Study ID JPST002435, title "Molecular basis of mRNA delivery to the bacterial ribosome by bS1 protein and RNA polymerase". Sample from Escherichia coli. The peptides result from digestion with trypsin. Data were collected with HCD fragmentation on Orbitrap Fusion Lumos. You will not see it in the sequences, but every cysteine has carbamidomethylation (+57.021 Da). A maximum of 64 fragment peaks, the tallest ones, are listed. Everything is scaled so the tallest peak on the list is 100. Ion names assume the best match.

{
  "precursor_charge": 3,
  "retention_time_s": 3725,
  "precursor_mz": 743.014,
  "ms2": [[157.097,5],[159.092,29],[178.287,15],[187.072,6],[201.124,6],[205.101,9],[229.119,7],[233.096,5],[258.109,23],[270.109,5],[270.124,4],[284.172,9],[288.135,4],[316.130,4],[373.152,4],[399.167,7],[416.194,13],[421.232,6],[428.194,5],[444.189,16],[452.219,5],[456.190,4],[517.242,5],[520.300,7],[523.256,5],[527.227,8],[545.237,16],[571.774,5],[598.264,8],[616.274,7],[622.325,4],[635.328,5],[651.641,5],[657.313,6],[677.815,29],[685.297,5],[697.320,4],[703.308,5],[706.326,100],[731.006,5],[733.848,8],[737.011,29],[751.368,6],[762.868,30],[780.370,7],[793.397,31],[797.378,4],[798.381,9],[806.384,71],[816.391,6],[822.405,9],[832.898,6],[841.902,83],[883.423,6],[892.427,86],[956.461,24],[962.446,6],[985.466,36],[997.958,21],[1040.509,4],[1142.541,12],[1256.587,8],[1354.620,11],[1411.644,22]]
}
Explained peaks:
159.092,immonium W
187.072,internal-GE
201.124,internal-SI
258.109,b3
270.109,internal-GPD
270.124,internal-WT-H2O
284.172,y2
288.135,internal-WT
316.130,internal-EW
373.152,internal-GEW
399.167,internal-PDW
416.194,a4
421.232,y3
444.189,b4
456.190,internal-GPDW
517.242,a5
520.300,y4
527.227,b5-H2O
545.237,b5
571.774,y9 2+
598.264,b6-H2O
616.274,b6
635.328,y5
657.313,y17 3+
677.815,y11 2+
685.297,b7-H2O
697.320,y12-H2O 2+
703.308,b7
706.326,y12 2+
737.011,prec-H2O 3+
762.868,y13 2+
793.397,y7
797.378,y14-H2O 2+
798.381,b8-H2O
806.384,y14 2+
816.391,b8
832.898,y15-H2O 2+
841.902,y15 2+
883.423,y16-H2O 2+
892.427,y16 2+
956.461,y8
985.466,y17 2+
1142.541,y9
1354.620,y11
1411.644,y12
Ranking: {"AGEWTASIGPDWYGTDVHHK": "confident, 99%"}
PTMs: none
Formula: C101H139N27O31
Theoretical neutral mass: 2226.0130 Da
Cleavages seen: 14 of 19
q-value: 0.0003
Protein's organism: Escherichia coli
Precursor neutral mass: 2226.020 Da
Residues the ladder does not order: A1-E3, P10-D11, G14-T15, H19-K20